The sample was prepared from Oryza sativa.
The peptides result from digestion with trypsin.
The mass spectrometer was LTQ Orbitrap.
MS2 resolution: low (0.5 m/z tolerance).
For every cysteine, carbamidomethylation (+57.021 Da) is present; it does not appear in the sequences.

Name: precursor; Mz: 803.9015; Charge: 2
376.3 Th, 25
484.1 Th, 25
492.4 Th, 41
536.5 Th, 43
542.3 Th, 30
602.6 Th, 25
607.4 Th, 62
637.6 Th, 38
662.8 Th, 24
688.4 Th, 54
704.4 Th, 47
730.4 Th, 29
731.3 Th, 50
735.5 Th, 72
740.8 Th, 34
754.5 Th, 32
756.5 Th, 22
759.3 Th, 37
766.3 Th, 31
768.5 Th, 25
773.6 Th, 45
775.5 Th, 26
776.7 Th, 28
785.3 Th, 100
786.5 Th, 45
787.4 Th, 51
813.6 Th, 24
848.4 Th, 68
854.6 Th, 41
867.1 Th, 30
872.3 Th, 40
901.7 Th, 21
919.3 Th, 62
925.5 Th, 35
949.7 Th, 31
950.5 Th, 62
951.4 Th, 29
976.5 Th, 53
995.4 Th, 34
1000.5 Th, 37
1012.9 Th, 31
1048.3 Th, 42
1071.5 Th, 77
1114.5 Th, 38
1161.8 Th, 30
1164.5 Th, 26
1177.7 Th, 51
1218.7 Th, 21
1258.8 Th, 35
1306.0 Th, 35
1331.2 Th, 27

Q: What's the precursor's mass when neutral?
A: The m/z less the proton mass (1.00728), all multiplied by 2, is 1605.788 Da.

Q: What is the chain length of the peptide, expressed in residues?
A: 14 residues in total.

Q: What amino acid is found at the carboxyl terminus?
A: Lysine, i.e. K.

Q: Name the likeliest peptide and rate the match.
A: SNDLEEAIQAFLEK
Probability correct: 99%

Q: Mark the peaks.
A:
m/z 536.5: y4
m/z 607.4: y5
m/z 688.4: b6
m/z 735.5: y6
m/z 759.3: b7
m/z 848.4: y7
m/z 872.3: b8
m/z 919.3: y8
m/z 1000.5: b9
m/z 1048.3: y9
m/z 1071.5: b10
m/z 1177.7: y10
m/z 1218.7: b11

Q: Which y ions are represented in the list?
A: y4, y5, y6, y7, y8, y9 and y10.